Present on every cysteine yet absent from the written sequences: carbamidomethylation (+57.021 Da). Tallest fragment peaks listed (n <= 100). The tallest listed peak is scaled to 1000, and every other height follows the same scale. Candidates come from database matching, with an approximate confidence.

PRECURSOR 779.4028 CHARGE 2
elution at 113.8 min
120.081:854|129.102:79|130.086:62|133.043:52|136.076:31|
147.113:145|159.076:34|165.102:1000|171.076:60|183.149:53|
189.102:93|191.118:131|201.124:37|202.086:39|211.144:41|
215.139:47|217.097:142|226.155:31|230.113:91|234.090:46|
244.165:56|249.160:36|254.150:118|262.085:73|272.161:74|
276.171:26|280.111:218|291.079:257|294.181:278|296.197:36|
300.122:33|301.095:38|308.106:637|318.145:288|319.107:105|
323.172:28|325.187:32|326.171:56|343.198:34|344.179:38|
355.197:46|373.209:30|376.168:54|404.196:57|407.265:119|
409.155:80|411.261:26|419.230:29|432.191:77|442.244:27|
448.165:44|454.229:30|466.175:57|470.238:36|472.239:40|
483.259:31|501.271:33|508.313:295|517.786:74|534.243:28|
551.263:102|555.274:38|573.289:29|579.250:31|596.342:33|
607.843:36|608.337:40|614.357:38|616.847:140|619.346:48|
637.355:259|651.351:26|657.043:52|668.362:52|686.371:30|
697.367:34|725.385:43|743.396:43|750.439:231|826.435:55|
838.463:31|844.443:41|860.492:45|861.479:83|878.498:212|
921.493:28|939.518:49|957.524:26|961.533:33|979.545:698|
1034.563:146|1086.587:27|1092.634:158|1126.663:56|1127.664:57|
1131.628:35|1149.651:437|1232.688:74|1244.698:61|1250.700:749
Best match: FCTGLTQIETLFK
Probability: 99%
Calculated monoisotopic mass: 1556.7909 Da; Explained intensity: 63%; Bonds covered: 11 of 12; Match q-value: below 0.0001; Source protein: Creatine kinase B-type (Ckb, Q04447); Position in protein: 253-265; Neutral mass: 1556.791 Da
Annotated peaks:
120.081  F immonium
1250.700  y11
979.545  y8
308.106  b2
1149.651  y10
508.313  y4
294.181  y2
637.355  y5
750.439  y6
280.111  a2
878.498  y7
1092.634  y9
147.113  y1
616.847  y11-18^2
407.265  y3
254.150  int(TGL-18)
319.107  int(CTG)
230.113  int(TQ)
861.479  y7-17
409.155  b3
129.102  y1-18
432.191  int(CTGL)
272.161  int(TGL)
1232.688  y11-18
262.085  int(CT)
130.086  y1-17
466.175  b4
326.171  int(IET-18)
133.043  C(cam) immonium
619.346  y5-18
215.139  int(LT)
234.090  int(CT-28)
860.492  y7-18
448.165  b4-18
472.239  int(TQIE)
344.179  int(IET)
301.095  int(CTG-18)
343.198  int(LTQ)
159.076  int(TG)
961.533  y8-18
325.187  int(LTQ-18)
373.209  int(TGLT)
276.171  y2-18

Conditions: The sample was prepared from Mus musculus. Digestion of the proteins employed trypsin. How were the spectra acquired? On Q Exactive, using HCD.